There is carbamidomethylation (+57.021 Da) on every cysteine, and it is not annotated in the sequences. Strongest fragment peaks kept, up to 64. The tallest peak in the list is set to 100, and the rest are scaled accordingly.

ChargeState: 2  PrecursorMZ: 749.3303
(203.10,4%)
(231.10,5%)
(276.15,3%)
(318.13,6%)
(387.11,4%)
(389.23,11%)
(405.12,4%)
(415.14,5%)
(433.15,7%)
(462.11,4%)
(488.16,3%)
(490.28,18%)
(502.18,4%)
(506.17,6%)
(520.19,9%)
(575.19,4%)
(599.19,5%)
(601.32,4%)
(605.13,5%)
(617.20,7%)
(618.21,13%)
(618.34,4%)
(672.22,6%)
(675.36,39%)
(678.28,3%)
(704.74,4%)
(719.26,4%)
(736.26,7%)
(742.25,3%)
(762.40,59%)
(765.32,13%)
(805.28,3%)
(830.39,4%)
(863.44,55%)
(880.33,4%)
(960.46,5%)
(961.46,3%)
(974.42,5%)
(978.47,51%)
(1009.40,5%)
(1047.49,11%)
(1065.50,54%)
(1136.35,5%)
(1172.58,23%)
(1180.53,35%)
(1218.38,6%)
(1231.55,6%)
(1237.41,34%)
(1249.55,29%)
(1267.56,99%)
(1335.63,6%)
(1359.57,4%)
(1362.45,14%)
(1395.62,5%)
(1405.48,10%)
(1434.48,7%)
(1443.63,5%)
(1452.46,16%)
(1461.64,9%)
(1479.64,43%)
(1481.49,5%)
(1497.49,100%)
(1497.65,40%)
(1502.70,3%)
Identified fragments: 276.15: y2, 389.23: y3, 490.28: y4, 618.34: y5, 675.36: y6, 762.40: y7, 863.44: y8, 978.47: y9, 1065.50: y10, 1180.53: y11, 1267.56: y12, 231.10: b2, 318.13: b3, 433.15: b4, 520.19: b5, 736.26: b7, 601.32: y5-NH3, 960.46: y9-H2O, 1047.49: y10-H2O, 1249.55: y12-H2O, 415.14: b4-H2O, 502.18: b5-H2O, 617.20: b6-H2O, 805.28: b8-H2O, 203.10: a2, 1497.65: precursor, 405.12: int. SDSD
Candidate: TESDSDTSGQTLEK 99%
Modifications: none
Mass error: -1.2 ppm
From protein: Sperm mitochondrial-associated cysteine-rich protein (Smcp, P15265)
Residues: 108-121
Protein's organism: Mus musculus
Precursor neutral mass: 1496.646 Da
Order not shown by the fragments: T1-E2, E13-K14

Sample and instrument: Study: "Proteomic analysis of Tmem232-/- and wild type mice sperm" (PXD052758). The origin of the sample is Mus musculus. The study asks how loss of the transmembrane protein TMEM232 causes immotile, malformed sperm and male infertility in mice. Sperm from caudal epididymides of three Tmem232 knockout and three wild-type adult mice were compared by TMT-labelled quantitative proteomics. Sample details: material: sperm from caudal epididymis; time: 8 weeks old; multiplexed genotypes: Tmem232 knockout and wild type. For digestion, trypsin was used. Spectrometer: timsTOF Pro. Note that fragments of known charge are reported as if singly charged.